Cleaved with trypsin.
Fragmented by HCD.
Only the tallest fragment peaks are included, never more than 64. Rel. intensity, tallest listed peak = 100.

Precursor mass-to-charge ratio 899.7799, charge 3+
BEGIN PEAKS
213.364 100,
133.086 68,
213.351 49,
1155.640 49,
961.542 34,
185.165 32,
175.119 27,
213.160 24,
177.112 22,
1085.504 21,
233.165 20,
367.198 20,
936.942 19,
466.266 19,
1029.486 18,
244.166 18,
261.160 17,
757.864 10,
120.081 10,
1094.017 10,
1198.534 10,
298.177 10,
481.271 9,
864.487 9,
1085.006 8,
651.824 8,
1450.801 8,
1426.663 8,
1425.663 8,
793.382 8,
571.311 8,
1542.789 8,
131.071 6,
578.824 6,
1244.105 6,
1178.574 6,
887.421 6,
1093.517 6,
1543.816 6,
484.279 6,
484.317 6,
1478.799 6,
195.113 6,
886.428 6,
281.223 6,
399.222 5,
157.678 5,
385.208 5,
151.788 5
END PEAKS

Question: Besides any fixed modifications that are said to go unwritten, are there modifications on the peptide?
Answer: Negative.

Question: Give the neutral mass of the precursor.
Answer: 2696.318 Da [(m/z − 1.00728) × 3].

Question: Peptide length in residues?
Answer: It contains 23 residues.

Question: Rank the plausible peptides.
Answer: LVEGLQGQTWAPDWVEELREADR (high)

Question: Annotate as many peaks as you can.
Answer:
- 185.165: a_2
- 175.119: y_1
- 213.160: b_2
- 1085.504: y_18-NH3++ 13C
- 936.942: y_15++
- 1029.486: y_17++
- 757.864: y_12++
- 1094.017: y_18++ 13C
- 1085.006: y_18-NH3++
- 651.824: y_10++
- 793.382: y_13++
- 1178.574: y_20++
- 1093.517: y_18++
- 886.428: y_14++
- 399.222: b_4

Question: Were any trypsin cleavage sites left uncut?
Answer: Cleavage was missed after R19, for a total of 1.

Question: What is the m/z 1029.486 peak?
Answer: The ion y_17++ accounts for m/z 1029.486: the last 17 residues (GQTWAPDWVEELREADR), charge 2+.

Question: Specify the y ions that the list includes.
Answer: y1, y10, y12, y13, y14, y15, y17, y18 and y20.

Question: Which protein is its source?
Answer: 2-hydroxyacyl-CoA lyase 2 (ILVBL, A1L0T0, Homo sapiens), residues 405 to 427.